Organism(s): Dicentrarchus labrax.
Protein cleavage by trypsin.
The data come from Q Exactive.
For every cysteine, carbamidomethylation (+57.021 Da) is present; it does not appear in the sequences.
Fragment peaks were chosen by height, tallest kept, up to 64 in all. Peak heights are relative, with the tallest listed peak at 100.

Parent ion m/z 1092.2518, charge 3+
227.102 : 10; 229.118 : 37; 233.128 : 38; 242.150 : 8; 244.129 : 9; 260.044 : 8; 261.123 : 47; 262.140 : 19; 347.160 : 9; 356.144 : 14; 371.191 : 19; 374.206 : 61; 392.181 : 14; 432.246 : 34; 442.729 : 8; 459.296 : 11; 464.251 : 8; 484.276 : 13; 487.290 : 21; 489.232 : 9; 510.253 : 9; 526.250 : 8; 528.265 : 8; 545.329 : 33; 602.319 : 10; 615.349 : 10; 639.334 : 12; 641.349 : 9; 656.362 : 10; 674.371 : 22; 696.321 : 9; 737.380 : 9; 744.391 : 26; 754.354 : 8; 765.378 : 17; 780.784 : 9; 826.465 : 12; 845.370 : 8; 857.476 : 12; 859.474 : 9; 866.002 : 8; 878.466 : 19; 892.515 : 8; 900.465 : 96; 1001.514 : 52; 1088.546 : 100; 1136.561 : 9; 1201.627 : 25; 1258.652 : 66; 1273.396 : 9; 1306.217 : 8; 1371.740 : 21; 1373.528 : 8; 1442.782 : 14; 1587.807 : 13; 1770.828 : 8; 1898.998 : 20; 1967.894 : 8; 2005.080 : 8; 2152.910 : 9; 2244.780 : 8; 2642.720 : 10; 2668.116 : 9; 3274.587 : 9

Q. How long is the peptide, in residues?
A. Residues: 29.

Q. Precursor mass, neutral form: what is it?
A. First m/z − 1.00728, then × 3: 3273.734 Da.

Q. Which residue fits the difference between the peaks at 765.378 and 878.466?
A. For a gap of 113.088, the match is leucine or isoleucine (L/I), with residue mass 113.084.

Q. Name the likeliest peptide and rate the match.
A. DIYPYLIQELKPTLSELGISTPEELGIDK (high)

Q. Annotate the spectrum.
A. {"y10": 1088.546, "y8": 900.465, "y12": 1258.652, "internal-IYP": 374.206, "y9": 1001.514, "internal-YP": 261.123, "internal-YP-CO": 233.128, "b2": 229.118, "y4": 432.246, "y5": 545.329, "internal-PYLIQE": 744.391, "y11": 1201.627, "y6": 674.371, "y13": 1371.740, "internal-PYLI": 487.290, "y18": 1898.998, "internal-IQE": 371.191, "y2": 262.140, "b7": 878.466, "b6": 765.378, "b3": 392.181, "internal-PEE": 356.144, "internal-LIQE": 484.276, "y15": 1587.807, "internal-PEELGI": 639.334, "internal-PYLIQ": 615.349, "internal-PE": 227.102, "y6-H2O": 656.362, "internal-PTLSEL": 641.349, "b4": 489.232, "y2-H2O": 244.129, "internal-PEELG": 526.250, "internal-IQ": 242.150, "internal-PTLSE": 528.265}

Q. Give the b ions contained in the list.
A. b2, b3, b4, b6 and b7.

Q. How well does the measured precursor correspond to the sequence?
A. The calculated m/z equals 1092.2497; accordingly, the error equals +1.9 ppm.